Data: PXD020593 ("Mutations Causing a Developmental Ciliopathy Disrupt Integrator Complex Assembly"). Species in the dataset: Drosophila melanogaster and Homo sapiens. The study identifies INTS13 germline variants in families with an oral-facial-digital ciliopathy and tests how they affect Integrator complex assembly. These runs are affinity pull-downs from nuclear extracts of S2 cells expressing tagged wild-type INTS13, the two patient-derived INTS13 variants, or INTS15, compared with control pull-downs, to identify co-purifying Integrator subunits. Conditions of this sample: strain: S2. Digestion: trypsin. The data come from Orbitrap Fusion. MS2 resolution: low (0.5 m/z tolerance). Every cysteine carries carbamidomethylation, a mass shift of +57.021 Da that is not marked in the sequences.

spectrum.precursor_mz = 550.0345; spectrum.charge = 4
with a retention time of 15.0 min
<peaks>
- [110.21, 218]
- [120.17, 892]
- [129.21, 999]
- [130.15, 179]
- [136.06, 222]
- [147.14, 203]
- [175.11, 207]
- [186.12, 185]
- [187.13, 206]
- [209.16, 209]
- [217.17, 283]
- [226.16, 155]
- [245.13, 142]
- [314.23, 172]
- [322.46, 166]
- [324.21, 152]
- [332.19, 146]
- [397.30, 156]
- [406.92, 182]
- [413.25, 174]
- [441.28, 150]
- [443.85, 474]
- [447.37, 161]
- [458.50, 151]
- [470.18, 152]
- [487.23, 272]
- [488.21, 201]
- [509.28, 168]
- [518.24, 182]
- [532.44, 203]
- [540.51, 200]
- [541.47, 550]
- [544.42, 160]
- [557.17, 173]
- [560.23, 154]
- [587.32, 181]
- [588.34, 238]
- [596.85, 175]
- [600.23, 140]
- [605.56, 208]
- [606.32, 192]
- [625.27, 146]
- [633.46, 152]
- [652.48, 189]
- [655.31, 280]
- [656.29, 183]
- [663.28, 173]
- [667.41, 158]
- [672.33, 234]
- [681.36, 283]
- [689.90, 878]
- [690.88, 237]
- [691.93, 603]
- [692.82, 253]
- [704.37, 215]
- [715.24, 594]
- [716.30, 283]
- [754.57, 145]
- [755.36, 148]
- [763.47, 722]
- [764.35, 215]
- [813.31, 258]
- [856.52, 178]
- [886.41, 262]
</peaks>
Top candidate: IKPFSVFGEQNHSSNQHIK (confidence 99%)
Modified residues: none
Formula: C98H149N29O29
Bond coverage: 6 of 18
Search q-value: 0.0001
Stretches of unproven order: I1-F4, S5-V6, G8-E9, Q10-Q16, H17-I18
Fragment matches: y1-H2O 129.21 | imm F 120.17 | y12(2+) 689.90 | y13(2+) 763.47 | y7 or y14(2+) 813.31 | b6 672.33 | imm H 110.21 | y1 147.14 | y15(2+) 856.52 | y10(2+) 596.85 | y3 397.30